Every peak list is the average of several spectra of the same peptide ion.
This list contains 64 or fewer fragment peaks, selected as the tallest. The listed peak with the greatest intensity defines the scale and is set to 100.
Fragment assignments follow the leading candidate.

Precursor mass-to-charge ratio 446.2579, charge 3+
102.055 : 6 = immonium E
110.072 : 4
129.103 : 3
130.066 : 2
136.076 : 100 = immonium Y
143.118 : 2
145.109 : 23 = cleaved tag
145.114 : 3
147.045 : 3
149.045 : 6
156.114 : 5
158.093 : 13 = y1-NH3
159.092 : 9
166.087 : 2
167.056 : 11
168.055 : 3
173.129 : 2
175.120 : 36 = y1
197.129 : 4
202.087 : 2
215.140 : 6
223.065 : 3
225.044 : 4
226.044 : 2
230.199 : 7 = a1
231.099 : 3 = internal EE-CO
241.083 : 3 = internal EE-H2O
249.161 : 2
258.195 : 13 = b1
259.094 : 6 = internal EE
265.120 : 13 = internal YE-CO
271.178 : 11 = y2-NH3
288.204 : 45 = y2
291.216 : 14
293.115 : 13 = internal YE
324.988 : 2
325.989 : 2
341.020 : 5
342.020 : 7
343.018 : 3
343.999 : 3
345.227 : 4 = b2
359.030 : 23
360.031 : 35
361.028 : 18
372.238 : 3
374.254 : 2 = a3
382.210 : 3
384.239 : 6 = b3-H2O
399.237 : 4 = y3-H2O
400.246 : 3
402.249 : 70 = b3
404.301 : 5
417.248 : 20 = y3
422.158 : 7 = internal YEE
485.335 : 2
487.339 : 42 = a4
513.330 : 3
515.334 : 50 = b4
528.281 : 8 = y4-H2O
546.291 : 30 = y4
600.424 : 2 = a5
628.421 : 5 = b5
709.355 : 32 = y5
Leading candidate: (itraq4)-ISGLIYEEIR - 99%
Share of listed intensity explained: 73%
Bond coverage: 9 of 9

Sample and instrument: Taxonomy: Plasmodium falciparum. Note that fragmentation was by HCD.